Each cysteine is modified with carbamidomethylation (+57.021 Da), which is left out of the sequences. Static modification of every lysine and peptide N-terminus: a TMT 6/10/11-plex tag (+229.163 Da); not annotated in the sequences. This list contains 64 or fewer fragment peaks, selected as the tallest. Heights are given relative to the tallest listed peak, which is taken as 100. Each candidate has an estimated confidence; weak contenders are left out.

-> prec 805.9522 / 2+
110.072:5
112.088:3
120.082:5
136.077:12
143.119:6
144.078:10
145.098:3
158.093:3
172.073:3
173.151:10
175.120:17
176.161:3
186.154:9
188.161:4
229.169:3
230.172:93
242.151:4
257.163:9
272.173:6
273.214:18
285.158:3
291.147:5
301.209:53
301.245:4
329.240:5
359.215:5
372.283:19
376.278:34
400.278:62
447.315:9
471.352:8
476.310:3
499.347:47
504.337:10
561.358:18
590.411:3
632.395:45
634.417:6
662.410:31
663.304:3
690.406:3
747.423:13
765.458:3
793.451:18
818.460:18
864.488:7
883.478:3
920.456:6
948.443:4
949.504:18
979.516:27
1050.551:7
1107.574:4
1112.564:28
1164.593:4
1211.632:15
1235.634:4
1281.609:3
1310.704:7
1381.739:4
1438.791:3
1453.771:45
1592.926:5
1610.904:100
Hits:
1. AVVYMADAGGAK (secure)
Elemental formula: C66[13C]8H121N15[15N]2O20S; Calculated mass: 1609.8904 Da; Precursor error: -0.3 ppm; Matched intensity: 78%; Cleavages seen: 11 of 11; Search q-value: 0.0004; Protein match: Cytochrome c5 family protein (H16_A3614, Q0K5Q0); Species: Cupriavidus necator; Stretches of unproven order: none
Peak labels: imm. Y (136.077) | whole tag (230.172) | a1 (273.214) | b1 (301.209) | a2 (372.283) | y1 (376.278) | b2 (400.278) | y2 (447.315) | a3 (471.352) | b3 (499.347) | y3 (504.337) | y4 (561.358) | y5 (632.395) | a4 (634.417) | b4 (662.410) | y6 (747.423) | a5 (765.458) | b5 (793.451) | y7 (818.460) | b6 (864.488) | y8 (949.504) | b7 (979.516) | b8 (1050.551) | b9 (1107.574) | y9 (1112.564) | b10 (1164.593) | y10 (1211.632) | b11 (1235.634) | y11 (1310.704) | precursor (1610.904)

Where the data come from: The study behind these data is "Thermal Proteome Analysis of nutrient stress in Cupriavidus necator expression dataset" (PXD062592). The sample was sourced from Cupriavidus necator H16. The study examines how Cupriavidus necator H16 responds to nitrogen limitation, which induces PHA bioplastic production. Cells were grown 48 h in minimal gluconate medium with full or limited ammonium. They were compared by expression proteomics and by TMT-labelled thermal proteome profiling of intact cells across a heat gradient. Enzyme: trypsin. Tandem mass spectra were obtained on Q Exactive. These are deconvoluted peaks, so an ion of higher charge, the precursor included, can appear at its 1+ m/z.